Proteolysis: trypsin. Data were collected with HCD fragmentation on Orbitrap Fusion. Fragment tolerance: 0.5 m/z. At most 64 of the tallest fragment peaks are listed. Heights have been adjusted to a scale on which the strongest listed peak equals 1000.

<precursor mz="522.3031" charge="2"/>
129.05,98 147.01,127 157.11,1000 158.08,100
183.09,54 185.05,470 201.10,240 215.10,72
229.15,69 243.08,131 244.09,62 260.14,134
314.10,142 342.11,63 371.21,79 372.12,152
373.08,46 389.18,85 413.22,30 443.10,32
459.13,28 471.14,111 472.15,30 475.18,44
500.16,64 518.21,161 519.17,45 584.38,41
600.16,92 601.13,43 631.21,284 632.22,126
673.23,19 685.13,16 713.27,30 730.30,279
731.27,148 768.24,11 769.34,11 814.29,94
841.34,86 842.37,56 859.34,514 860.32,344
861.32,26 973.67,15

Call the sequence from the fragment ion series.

Given a precursor m/z of 522.3031 and a charge of 2+, the neutral mass equals 1042.592 Da.

y series, read from the C-terminus, starting from water plus a proton (19.018):
y1 147.01: +127.99 = K/Q
y2 260.14: +113.13 = L/I
y3 389.18: +129.04 = E
y4 518.21: +129.03 = E
y5 631.21: +113.00 = L/I
y6 730.30: +99.09 = V
y7 859.34: +129.04 = E
MH+ minus the last y ion: 184.26 = a gap that could be A + L/I, or P + S

From the N-terminus, the b series, with one proton (1.007) as its origin:
b2 185.05: +184.04 = a gap that could be A + L/I, or P + S
b3 314.10: +129.05 = E
b4 413.22: +99.12 = V

Combined: <184.04>EVLEEL(K/Q). These steps give only the mass of each gap. Each L may be isoleucine.

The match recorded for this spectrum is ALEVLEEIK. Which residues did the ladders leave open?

The gap of 184.04 is AL, calculated 184.121.
Total: 1042.591 Da calculated, 1042.592 Da from the precursor.

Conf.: 99%
Peak identities: 129.05 is y1-H2O, 147.01 is y1, 157.11 is a2, 185.05 is b2, 243.08 is y2-NH3, 260.14 is y2, 314.10 is b3, 371.21 is y3-H2O, 372.12 is y3-NH3, 373.08 is y3-NH3 13C, 389.18 is y3, 413.22 is b4, 500.16 is y4-H2O, 518.21 is y4, 519.17 is y4 13C, 631.21 is y5, 632.22 is y5 13C, 713.27 is y6-NH3, 730.30 is y6, 731.27 is y6 13C, 841.34 is y7-H2O, 859.34 is y7, 860.32 is y7 13C